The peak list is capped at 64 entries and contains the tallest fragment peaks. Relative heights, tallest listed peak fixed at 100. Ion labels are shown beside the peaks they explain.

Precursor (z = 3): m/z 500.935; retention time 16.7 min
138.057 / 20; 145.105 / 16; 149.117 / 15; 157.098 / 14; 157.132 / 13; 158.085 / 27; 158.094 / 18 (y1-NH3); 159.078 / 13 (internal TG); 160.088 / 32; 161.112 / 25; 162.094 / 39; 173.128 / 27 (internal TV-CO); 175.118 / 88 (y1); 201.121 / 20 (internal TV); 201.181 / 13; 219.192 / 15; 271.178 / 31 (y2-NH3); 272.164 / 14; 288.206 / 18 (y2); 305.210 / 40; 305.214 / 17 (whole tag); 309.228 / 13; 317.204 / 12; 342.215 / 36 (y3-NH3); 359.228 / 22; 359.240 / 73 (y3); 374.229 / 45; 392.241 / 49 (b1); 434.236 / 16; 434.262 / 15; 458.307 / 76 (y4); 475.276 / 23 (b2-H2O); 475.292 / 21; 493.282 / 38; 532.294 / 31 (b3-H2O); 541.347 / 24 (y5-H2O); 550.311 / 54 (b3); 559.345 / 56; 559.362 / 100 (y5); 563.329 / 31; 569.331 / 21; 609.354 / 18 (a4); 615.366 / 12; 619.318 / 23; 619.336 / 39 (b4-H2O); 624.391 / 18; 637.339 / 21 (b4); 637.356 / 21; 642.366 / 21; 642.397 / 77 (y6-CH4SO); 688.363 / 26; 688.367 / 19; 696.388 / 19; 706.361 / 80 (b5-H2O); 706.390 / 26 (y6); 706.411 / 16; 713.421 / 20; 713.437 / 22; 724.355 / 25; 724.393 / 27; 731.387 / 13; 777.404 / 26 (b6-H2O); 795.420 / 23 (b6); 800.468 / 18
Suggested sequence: [+304.2054]-STGSSAM[+15.9949]TVALR
Estimated probability: 0.99
Mods: an iTRAQ 8-plex tag on the N-terminus and oxidation on M7 | Matched intensity: 54% | Backbone bonds with an ion: 9 of 11 | Source protein: Solute carrier family 43 member 3 (SLC43A1, A0ABI7Z743) | Location: 461-472 | Taxon: Felis catus | Measured neutral mass: 1499.783 Da

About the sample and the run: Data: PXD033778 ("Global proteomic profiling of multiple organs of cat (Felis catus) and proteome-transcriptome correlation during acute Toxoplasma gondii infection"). The sample was sourced from Felis catus. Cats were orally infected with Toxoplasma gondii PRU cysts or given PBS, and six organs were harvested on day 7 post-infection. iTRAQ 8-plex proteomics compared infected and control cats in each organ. Conditions of this sample: time: 7 days post-infection. Proteins were cut into peptides with trypsin. Tandem mass spectra were obtained on TripleTOF 5600.